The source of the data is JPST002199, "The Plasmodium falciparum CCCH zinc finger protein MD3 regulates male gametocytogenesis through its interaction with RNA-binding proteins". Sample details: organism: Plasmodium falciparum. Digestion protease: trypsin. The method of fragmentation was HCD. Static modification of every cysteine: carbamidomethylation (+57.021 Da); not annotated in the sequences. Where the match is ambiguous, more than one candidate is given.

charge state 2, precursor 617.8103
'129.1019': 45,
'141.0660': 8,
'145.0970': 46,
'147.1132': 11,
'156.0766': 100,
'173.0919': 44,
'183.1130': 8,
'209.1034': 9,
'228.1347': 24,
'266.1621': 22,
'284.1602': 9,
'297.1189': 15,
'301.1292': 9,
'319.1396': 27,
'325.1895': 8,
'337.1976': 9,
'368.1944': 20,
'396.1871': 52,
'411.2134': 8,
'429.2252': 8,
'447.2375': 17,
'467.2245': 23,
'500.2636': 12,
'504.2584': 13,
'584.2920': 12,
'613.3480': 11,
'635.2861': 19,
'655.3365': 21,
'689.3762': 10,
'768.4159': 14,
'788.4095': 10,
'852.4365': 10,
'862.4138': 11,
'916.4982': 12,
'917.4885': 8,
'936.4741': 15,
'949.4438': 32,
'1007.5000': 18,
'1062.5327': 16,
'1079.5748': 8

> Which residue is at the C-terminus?
Lysine, K.

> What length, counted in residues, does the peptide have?
11 residues long.

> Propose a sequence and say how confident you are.
TALSNLTEEEK
Assignment confidence: 0.99
Could also be: none

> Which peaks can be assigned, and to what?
{"a2": 145.0970, "y1-H2O": 129.1019, "b2": 173.0919, "y8": 949.4438, "y5": 635.2861, "y9": 1062.5327, "y7": 862.4138, "y1": 147.1132}

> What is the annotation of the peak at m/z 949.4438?
Assignment for m/z 949.4438: y8, i.e. the last 8 residues (SNLTEEEK), charge 1+.

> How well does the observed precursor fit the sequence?
The m/z calculates to 617.8117, so the error is -2.3 ppm.